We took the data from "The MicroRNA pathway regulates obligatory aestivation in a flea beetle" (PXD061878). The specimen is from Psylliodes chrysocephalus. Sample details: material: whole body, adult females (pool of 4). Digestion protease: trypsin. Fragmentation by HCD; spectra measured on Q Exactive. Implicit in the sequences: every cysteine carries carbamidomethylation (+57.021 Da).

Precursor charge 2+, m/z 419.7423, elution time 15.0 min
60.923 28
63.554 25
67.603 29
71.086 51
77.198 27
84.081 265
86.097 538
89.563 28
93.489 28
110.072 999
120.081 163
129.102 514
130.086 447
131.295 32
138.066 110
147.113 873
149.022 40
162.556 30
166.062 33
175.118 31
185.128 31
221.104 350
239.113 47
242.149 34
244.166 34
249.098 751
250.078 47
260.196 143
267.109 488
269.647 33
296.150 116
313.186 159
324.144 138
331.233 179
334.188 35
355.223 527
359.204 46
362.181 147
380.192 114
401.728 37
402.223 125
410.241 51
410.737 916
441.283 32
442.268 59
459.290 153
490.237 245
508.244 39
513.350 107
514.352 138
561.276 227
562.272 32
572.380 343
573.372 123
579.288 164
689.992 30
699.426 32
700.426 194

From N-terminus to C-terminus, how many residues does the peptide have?
7 residues long.

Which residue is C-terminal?
Lysine, symbol K.

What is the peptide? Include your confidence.
EHLQAIK
Probability: 0.99
Not ruled out: none in contention

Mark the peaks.
m/z 84.08: immonium K-NH3
m/z 86.10: immonium L/I
m/z 110.07: immonium H
m/z 129.10: y1-H2O
m/z 130.09: y1-NH3
m/z 147.11: y1
m/z 185.13: int AI
m/z 239.11: a2
m/z 242.15: int LQ
m/z 249.10: b2-H2O
m/z 260.20: y2
m/z 267.11: b2
m/z 313.19: int LQA
m/z 331.23: y3
m/z 355.22: y6++
m/z 362.18: b3-H2O
m/z 380.19: b3
m/z 410.74: p-H2O++
m/z 441.28: y4-H2O
m/z 442.27: y4-NH3
m/z 459.29: y4
m/z 490.24: b4-H2O
m/z 508.24: b4
m/z 561.28: b5-H2O
m/z 572.38: y5
m/z 579.29: b5